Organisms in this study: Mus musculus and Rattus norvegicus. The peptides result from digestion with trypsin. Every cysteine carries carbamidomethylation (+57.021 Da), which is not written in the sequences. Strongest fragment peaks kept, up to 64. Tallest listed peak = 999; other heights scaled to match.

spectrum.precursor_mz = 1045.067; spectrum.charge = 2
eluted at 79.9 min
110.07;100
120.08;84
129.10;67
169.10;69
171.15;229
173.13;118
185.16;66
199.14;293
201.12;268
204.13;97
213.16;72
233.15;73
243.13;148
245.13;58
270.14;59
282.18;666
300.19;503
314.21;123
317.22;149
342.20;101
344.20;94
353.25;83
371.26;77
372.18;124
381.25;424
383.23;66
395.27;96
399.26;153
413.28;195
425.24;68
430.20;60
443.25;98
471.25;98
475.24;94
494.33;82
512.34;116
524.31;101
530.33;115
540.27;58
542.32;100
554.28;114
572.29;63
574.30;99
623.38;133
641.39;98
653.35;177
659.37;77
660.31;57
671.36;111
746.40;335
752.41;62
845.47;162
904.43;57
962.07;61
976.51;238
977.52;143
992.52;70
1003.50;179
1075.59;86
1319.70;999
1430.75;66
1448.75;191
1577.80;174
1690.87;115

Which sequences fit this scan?
VVTVLEEPFVMVSENVLGK
Confidence in the match: firm
Other possibilities: none in contention

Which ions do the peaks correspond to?
204.13 [y2]; 317.22 [y3]; 530.33 [y5]; 659.37 [y6]; 746.40 [y7]; 845.47 [y8]; 976.51 [y9]; 1075.59 [y10]; 1319.70 [y12]; 1448.75 [y13]; 1577.80 [y14]; 1690.87 [y15]; 199.14 [b2]; 300.19 [b3]; 399.26 [b4]; 512.34 [b5]; 641.39 [b6]; 1430.75 [b13]; 129.10 [y1-H2O]; 282.18 [b3-H2O]; 381.25 [b4-H2O]; 494.33 [b5-H2O]; 623.38 [b6-H2O]; 752.41 [b7-H2O]; 171.15 [a2]; 371.26 [a4]; 173.13 [internal VT-CO]; 185.16 [internal VL-CO]; 201.12 [internal VT]; 213.16 [internal VL]; 243.13 [internal LE]; 245.13 [internal PF]; 314.21 [internal TVL]; 342.20 [internal VLE]; 344.20 [internal PFV]; 372.18 [internal LEE]; 413.28 [internal VTVL]; 430.20 [internal VSEN]; 443.25 [internal TVLE]; 471.25 [internal VLEE]; 475.24 [internal PFVM]; 574.30 [internal PFVMV]; 120.08 [immonium F]; 977.52 [y9 13C]

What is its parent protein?
Glutamate receptor ionotropic, delta-2 (Grid2, Q61625, Mus musculus), residues 445 to 463; the same sequence is also encoded elsewhere (other genes: 1).